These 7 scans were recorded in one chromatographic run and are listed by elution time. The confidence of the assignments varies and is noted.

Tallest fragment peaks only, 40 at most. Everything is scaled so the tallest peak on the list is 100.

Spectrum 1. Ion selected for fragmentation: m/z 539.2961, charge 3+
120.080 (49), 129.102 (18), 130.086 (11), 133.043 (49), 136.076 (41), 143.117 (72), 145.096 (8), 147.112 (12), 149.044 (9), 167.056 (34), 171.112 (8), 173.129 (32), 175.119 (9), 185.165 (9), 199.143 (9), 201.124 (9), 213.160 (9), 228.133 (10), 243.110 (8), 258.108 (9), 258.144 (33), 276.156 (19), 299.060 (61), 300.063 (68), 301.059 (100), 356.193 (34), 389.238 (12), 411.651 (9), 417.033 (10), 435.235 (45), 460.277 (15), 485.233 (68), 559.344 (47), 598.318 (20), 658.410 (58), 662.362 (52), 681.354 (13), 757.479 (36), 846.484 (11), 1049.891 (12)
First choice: (cam)-IGQEITC(cam)VVVAIEK
ID confidence: 90%
Labelled peaks: y1 = 147.11, y2 = 276.16, y3 = 389.24, y4 = 460.28, y5 = 559.34, y6 = 658.41, y7 = 757.48, b1 = 171.11, b2 = 228.13, b3 = 356.19, b4 = 485.23, b5 = 598.32, y1-H2O = 129.10, y1-NH3 = 130.09, y2-H2O = 258.14, b6-H2O = 681.35, a1 = 143.12, int. VV = 199.14, int. QE = 258.11, imm(C(cam)) = 133.04

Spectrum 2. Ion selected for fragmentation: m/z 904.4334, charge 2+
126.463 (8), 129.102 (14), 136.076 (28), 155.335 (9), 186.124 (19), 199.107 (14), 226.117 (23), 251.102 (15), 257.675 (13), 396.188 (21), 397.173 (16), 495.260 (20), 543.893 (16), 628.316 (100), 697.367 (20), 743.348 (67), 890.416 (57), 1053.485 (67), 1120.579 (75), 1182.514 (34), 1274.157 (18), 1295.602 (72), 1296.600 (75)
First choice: EGLNVLEYFN(deam)STHGAR
ID confidence: 90%
Labelled peaks: y6 = 628.32, y7 = 743.35, y8 = 890.42, y9 = 1053.49, y10 = 1182.51, y11 = 1295.60, b4-H2O = 396.19, b4-NH3 = 397.17, b5-H2O = 495.26, imm(Y) = 136.08, y11 M+1 = 1296.60

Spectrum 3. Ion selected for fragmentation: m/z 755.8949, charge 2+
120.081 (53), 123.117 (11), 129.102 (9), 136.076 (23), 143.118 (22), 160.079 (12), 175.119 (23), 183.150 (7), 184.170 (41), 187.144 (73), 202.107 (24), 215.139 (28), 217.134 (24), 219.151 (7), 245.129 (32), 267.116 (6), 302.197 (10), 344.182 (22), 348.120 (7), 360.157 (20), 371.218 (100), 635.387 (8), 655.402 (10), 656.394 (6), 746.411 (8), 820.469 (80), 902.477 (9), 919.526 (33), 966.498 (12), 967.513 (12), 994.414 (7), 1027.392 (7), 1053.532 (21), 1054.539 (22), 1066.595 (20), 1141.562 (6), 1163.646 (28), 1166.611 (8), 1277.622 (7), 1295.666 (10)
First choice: MTDPFVGQLTFVR
ID confidence: 90%
Labelled peaks: y1 = 175.12, y5 = 635.39, y7 = 820.47, y8 = 919.53, y9 = 1066.60, y10 = 1163.65, b3 = 348.12, y6-NH3 = 746.41, int. DPF = 360.16, imm(F) = 120.08

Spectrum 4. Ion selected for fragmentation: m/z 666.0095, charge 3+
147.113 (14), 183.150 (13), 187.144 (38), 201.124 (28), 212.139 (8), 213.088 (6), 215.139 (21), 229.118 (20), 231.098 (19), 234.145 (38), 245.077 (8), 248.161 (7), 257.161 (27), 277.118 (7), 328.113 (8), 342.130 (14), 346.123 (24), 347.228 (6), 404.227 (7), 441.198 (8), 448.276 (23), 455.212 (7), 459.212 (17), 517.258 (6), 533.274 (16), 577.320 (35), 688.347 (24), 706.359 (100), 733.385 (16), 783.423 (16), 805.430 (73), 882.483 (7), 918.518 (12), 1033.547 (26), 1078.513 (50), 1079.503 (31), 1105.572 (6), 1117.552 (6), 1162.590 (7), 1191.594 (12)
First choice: (cam)-AKFESLTEDLVEETISK
ID confidence: 65%
Runners-up: AK(cam)FESLTEDLVEETISK (prob. 5%); something unlisted (prob. 30%)
Same sequence; the site is what is uncertain.
Labelled peaks under the best match: y1 = 147.11, y2 = 234.15, y3 = 347.23, y4 = 448.28, y5 = 577.32, y6 = 706.36, y7 = 805.43, y8 = 918.52, y9 = 1033.55, y10 = 1162.59, b2 = 257.16, b3 = 404.23, b4 = 533.27, b6 = 733.39, b9 = 1078.51, b10 = 1191.59, y6-H2O = 688.35, int. LT-CO = 187.14, int. SL = 201.12, int. TE-H2O = 213.09, int. LT = 215.14, int. DL = 229.12, int. TE = 231.10, int. ED = 245.08, int. FE = 277.12, int. TED-H2O = 328.11, int. TED = 346.12, int. LTED = 459.21, b9 M+1 = 1079.50

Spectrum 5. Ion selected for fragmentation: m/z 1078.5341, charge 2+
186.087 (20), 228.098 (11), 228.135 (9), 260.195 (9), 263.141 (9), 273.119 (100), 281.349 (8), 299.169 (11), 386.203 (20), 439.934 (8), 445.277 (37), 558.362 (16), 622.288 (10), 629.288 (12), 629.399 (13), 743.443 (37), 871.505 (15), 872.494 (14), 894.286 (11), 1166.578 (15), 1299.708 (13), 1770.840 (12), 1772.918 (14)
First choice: (cam)-TNLNENDANEIQNAINALK
ID confidence: 70%
Runners-up: something unlisted (prob. 30%)
Labelled peaks: y2 = 260.20, y4 = 445.28, y5 = 558.36, y6 = 629.40, y7 = 743.44, y8 = 871.51, y16 = 1770.84, b2 = 273.12, b3 = 386.20, b5 = 629.29, int. AN = 186.09, int. NL = 228.14, int. NAI = 299.17, y8 M+1 = 872.49

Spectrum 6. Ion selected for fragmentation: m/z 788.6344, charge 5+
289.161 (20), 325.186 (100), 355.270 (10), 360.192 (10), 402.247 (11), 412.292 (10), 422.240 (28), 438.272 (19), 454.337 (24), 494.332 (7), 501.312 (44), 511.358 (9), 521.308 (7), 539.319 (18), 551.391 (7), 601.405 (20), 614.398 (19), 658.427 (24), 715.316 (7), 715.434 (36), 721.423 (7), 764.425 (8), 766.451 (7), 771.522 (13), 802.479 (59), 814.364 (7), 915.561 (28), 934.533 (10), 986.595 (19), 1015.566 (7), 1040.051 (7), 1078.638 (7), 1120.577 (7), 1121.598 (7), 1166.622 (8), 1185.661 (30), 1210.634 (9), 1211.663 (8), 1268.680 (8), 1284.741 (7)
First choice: no confident match

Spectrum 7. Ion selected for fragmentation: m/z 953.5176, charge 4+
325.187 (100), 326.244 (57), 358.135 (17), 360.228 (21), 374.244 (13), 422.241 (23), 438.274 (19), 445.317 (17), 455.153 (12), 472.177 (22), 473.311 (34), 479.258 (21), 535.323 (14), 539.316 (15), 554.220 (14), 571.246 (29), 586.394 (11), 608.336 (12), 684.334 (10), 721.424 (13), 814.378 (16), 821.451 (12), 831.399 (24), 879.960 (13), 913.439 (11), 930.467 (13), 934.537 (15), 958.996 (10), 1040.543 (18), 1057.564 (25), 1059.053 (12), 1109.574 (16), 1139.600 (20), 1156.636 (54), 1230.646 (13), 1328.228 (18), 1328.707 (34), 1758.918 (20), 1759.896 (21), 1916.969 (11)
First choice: LIVFLNENNVPVQLTSISAPEH(cam)KFEGLTQIFQK
ID confidence: 25%
Runners-up: LIVFLNENNVPVQLTSISAPEHK(cam)FEGLTQIFQK (prob. 5%); LIVFLNENNVPVQLTSISAPEHKFE(cam)GLTQIFQK (prob. 5%); something unlisted (prob. 65%)
Same sequence; the site is what is uncertain.
Labelled peaks under the best match: y3 = 422.24, y4 = 535.32, y8 = 934.54, y14 = 1758.92, y14 2+ = 879.96, y16 = 1916.97, y16 2+ = 959.00, y18 2+ = 1059.05, y19 2+ = 1109.57, b3 = 326.24, b4 = 473.31, b5 = 586.39, b9 = 1057.56, b10 = 1156.64, b9-NH3 = 1040.54, b10-NH3 = 1139.60, a4 = 445.32, int. PVQ = 325.19, int. NEN = 358.14, int. IVF = 360.23, int. PVQL = 438.27, int. NENN = 472.18, int. PVQLT = 539.32, y14 M+1 = 1759.90

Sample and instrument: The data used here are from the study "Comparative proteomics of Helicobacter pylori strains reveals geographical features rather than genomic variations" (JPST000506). Proteins were digested with trypsin.